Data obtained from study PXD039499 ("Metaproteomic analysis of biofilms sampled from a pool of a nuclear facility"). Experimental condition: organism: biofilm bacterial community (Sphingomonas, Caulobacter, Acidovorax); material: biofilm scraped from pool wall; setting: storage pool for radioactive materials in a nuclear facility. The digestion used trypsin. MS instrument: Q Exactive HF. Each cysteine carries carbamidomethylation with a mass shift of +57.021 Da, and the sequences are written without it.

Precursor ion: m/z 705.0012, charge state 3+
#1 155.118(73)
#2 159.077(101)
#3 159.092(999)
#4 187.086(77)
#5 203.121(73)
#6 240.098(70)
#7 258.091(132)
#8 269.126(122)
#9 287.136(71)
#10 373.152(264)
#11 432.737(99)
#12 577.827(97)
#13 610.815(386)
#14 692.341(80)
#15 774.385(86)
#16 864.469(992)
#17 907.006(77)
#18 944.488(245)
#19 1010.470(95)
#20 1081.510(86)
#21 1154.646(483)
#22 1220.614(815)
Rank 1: GEWAGTQYPCVPGHEIVGR
Assignment confidence: 60%
Precursor neutral mass: 2111.982 Da
Assigned peaks:
| m/z | ion |
|---|---|
| 159.092 | Imm-W |
| 864.469 | y8 |
| 1220.614 | y11 |
| 610.815 | y11²⁺ |
| 373.152 | b3 |
| 258.091 | internal-PC |
| 269.126 | internal-GTQ-H2O |
| 159.077 | a2 |
| 432.737 | y8²⁺ |
| 692.341 | y12²⁺ |
| 287.136 | internal-GTQ |